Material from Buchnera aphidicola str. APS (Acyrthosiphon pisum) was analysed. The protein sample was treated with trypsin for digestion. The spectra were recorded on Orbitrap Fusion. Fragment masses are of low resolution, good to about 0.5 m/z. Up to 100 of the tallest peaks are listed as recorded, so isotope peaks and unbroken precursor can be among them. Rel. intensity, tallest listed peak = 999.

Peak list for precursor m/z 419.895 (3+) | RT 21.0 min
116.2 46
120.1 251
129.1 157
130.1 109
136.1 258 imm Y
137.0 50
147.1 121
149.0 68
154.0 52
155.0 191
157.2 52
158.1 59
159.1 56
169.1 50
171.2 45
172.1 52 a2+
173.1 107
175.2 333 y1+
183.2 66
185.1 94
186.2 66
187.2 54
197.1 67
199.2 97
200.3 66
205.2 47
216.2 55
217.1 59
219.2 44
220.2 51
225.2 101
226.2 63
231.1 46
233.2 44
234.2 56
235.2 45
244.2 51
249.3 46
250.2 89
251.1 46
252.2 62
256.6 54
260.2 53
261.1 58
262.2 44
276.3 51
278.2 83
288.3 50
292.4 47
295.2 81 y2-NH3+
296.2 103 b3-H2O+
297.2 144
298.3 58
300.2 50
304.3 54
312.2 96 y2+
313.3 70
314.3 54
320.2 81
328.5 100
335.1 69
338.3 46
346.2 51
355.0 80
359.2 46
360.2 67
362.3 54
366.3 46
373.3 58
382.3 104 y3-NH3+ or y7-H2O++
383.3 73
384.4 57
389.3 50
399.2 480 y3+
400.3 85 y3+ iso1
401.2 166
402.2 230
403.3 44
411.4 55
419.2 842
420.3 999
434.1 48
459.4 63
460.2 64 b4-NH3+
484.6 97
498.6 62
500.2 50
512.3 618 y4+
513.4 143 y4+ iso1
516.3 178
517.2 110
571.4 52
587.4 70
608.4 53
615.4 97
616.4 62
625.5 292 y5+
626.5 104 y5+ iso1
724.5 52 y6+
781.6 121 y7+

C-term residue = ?
R = arginine.

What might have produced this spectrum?
QANYGVIISHR [0.99]

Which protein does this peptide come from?
Enolase (eno, P57492), residues 362 to 372.

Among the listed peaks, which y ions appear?
y1, y2, y3, y4, y5, y6 and y7.

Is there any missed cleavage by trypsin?
No.